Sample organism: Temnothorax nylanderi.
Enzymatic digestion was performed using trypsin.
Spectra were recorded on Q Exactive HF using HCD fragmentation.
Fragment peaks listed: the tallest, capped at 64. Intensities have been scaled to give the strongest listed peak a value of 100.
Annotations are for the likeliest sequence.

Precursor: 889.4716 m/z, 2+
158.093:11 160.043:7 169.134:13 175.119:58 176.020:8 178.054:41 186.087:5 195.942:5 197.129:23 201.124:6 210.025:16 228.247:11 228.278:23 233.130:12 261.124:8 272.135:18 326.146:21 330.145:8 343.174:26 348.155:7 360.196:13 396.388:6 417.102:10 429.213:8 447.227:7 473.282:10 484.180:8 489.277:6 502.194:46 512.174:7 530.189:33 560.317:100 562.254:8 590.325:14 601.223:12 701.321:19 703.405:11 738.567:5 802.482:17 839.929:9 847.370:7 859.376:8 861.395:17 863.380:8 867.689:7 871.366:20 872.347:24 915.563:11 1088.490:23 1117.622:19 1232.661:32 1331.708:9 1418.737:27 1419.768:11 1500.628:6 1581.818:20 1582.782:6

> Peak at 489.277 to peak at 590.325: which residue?
For a gap of 101.048, the match is threonine (T), with residue mass 101.048.

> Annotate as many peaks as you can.
  158.093 y1-NH3
  169.134 a2
  175.119 y1
  197.129 b2
  330.145 int PYS-H2O
  348.155 int PYS
  360.196 b3
  429.213 b4-H2O
  447.227 b4
  489.277 y5
  562.254 int PYSVD
  590.325 y6
  703.405 y7
  802.482 y8
  839.929 y16^2+
  863.380 b8
  915.563 y9
  1117.622 y11
  1232.661 y12
  1331.708 y13
  1418.737 y14
  1581.818 y15

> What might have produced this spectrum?
VPYSVDSDIVITGISGR (confident, 99%)

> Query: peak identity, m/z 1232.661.
It is y12 at m/z 1232.661: the last 12 residues (DSDIVITGISGR), charge 1+.

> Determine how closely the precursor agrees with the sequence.
Theoretical m/z 889.4702; mass error +1.6 ppm.

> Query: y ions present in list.
y1, y5, y6, y7, y8, y9, y11, y12, y13, y14, y15 and y16.

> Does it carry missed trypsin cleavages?
None.